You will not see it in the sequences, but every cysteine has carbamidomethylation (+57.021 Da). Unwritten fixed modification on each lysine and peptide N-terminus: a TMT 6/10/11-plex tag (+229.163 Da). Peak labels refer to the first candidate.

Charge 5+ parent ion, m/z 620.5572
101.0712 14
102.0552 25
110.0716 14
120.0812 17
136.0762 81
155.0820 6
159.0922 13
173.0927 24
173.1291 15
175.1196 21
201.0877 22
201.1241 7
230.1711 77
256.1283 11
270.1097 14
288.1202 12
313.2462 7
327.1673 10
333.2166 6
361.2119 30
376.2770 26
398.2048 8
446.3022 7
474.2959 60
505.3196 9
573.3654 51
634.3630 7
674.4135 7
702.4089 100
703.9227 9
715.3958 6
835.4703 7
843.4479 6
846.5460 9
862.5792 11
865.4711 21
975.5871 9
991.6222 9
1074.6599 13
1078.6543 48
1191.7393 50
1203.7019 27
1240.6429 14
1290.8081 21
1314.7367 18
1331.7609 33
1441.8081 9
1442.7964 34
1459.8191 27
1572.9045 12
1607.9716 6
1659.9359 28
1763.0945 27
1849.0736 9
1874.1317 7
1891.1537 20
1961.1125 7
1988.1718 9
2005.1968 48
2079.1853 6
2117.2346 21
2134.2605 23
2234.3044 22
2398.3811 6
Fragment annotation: 702.4089: b4; 136.0762: imm. Y; 230.1711: tag ion; 474.2959: b2; 573.3654: b3; 1191.7393: y6; 1078.6543: y5; 2005.1968: y11; 361.2119: b1; 1763.0945: y9; 376.2770: y1; 102.0552: imm. E; 2234.3044: y13; 865.4711: b5; 1290.8081: y7; 1891.1537: y10; 173.1291: internal LS-28; 101.0712: imm. Q; 862.5792: y3; 505.3196: y2; 1988.1718: y11-17; 991.6222: y4; 1874.1317: y10-17; 201.1241: internal LS; 674.4135: a4; 446.3022: a2; 715.3958: internal NQKD; 333.2166: a1
Top candidate: MLVEYTQNQKDVLSEKEK
Assignment confidence: confident, 99%
Modifications: only the fixed ones; Mass error: -0.3 ppm; Matched intensity: 61%; Backbone bonds with an ion: 15 of 17; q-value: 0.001; Protein: Regulation of nuclear pre-mRNA domain-containing protein 1B (RPRD1B, Q9NQG5); Organism: Homo sapiens; Measured neutral mass: 3097.750 Da

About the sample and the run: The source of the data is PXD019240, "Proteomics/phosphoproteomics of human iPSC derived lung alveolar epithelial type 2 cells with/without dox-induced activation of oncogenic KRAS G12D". Taxonomy: Homo sapiens. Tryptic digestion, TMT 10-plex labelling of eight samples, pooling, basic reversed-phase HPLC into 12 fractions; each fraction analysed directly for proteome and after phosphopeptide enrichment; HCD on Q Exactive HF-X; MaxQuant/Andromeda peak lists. Digestion: trypsin. Instrument for these spectra: Q Exactive HF-X. Where isotope peaks gave a fragment's charge, it was converted to its singly charged m/z.